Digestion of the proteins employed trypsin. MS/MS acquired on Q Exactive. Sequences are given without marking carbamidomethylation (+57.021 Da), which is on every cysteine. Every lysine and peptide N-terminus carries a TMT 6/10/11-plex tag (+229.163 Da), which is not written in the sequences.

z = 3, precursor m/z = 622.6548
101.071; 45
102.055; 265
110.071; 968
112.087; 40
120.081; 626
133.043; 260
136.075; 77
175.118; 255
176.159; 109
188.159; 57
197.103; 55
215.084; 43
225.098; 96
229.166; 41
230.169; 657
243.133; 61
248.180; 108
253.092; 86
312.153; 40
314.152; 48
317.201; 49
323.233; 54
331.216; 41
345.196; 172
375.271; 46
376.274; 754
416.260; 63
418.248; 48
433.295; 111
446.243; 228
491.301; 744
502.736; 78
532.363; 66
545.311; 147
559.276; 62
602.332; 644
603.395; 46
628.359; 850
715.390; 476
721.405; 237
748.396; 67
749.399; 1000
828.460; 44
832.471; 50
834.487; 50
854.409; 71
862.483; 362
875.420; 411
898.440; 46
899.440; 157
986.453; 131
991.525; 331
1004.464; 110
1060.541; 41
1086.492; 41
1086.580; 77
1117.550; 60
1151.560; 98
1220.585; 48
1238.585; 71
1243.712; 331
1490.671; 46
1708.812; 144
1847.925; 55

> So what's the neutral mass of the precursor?
1864.943 Da, obtained as 3 × (m/z − 1.00728).

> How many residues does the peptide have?
Length: 12 residues.

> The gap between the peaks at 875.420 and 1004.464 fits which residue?
The difference is 129.044, which corresponds to glutamate (E), residue mass 129.043.

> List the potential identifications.
1. SEVGFLECSHDK (confidence 99%)

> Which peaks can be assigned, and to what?
y1 376.27 | y2 491.30 | y3 628.36 | y4 715.39 | y5 875.42 | y6 1004.46 | y6^2 502.74 | y7 1117.55 | y7^2 559.28 | b1 317.20 | b2 446.24 | b3 545.31 | b4 602.33 | b5 749.40 | b6 862.48 | b7 991.53 | b8 1151.56 | b9 1238.59 | b11 1490.67 | y6-H2O 986.45 | b9-H2O 1220.59 | a2 418.25 | a5 721.41 | a6 834.49 | int SH-CO 197.10 | int SH 225.10 | int LE 243.13 | int HD 253.09 | immonium E 102.06 | immonium H 110.07 | immonium F 120.08 | immonium C(cam) 133.04 | cleaved tag 230.17

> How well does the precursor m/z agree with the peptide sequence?
Expected m/z 622.6538; deviation +1.6 ppm.

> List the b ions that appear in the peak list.
b1, b2, b3, b4, b5, b6, b7, b8, b9 and b11.

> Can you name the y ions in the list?
y1, y2, y3, y4, y5, y6 and y7.

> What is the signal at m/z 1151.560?
Peak m/z 1151.560 -> b8: the first 8 residues (SEVGFLEC), charge 1+.